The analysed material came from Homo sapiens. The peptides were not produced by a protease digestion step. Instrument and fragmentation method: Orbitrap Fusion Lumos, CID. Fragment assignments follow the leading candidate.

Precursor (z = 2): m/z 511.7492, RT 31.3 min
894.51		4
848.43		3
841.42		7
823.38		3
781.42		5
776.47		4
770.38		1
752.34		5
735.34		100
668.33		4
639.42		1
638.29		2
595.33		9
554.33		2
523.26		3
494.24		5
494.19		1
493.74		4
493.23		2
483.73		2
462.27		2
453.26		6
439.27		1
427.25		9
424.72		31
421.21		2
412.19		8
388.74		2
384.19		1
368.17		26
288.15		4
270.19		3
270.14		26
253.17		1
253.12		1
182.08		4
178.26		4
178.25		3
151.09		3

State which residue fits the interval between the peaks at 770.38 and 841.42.
gap=71.04; residue=alanine (A); residue mass=71.04

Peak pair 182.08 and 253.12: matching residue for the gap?
It works out to 71.04, which fits alanine (A) (residue mass 71.04).

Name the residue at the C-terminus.
Y, tyrosine.

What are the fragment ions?
182.08 is y1, 253.12 is y2, 270.14 is b3-H2O, 288.15 is b3, 368.17 is y6^2+, 421.21 is b8^2+, 424.72 is y7^2+, 523.26 is y4, 638.29 is y5, 735.34 is y6, 770.38 is b7, 841.42 is b8, 848.43 is y7

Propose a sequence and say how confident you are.
SSLPDNRAY - firm, 99%
Likely interfering peptide: KLIGQVHEV, charge 2, m/z 511.80; its peaks: 384.19 is y3, 639.42 is b6, 668.33 is y6, 776.47 is b7, 781.42 is y7, 894.51 is y8